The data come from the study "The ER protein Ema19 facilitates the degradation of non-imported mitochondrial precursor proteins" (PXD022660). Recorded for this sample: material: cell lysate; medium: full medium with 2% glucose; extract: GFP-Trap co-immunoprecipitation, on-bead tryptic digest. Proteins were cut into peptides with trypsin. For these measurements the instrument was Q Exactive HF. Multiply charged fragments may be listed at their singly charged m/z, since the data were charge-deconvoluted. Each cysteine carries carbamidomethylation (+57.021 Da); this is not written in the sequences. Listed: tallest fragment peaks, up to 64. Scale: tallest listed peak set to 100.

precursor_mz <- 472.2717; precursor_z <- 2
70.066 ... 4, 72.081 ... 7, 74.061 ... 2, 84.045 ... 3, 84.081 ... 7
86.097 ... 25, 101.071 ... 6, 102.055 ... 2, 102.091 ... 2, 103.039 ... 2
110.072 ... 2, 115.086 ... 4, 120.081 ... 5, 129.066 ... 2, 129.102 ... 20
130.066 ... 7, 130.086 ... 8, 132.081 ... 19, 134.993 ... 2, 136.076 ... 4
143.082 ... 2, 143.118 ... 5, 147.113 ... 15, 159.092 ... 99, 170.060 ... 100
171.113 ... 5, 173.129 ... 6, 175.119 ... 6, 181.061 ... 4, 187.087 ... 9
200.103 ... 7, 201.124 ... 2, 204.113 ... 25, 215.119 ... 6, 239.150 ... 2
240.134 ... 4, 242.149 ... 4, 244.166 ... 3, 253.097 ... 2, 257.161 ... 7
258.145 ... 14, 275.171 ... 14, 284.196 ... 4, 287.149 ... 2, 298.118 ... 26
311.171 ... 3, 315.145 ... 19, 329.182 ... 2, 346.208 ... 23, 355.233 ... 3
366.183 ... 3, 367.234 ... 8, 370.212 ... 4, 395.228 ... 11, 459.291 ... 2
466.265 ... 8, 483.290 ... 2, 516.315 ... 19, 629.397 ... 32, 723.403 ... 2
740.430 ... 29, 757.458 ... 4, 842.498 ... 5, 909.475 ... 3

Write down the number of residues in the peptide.
8 amino acid residues.

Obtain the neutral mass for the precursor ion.
Using (m/z − 1.00728) × 2, the mass is 942.529 Da.

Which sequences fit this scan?
- WQLGIAQK (99%)

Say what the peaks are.
84.045 = imm. Q-NH3; 84.081 = imm. K-NH3; 86.097 = imm. L/I; 101.071 = imm. Q; 129.102 = y1-H2O; 130.086 = y1-NH3; 143.118 = int. LG-CO; 147.113 = y1; 159.092 = imm. W; 171.113 = int. LG; 200.103 = int. AQ; 242.149 = int. QL; 257.161 = y2-H2O; 258.145 = y2-NH3; 275.171 = y2; 284.196 = int. LGI; 287.149 = a2; 298.118 = b2-NH3; 315.145 = b2; 329.182 = y3-NH3; 346.208 = y3; 355.233 = int. LGIA; 459.291 = y4; 516.315 = y5; 629.397 = y6; 740.430 = y7-NH3; 757.458 = y7

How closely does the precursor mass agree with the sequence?
The mass error is +0.2 ppm, as the calculated m/z is 472.2716.

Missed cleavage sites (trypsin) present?
No, none.

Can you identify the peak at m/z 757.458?
The signal at m/z 757.458 corresponds to y7, namely the last 7 residues (QLGIAQK), charge 1+.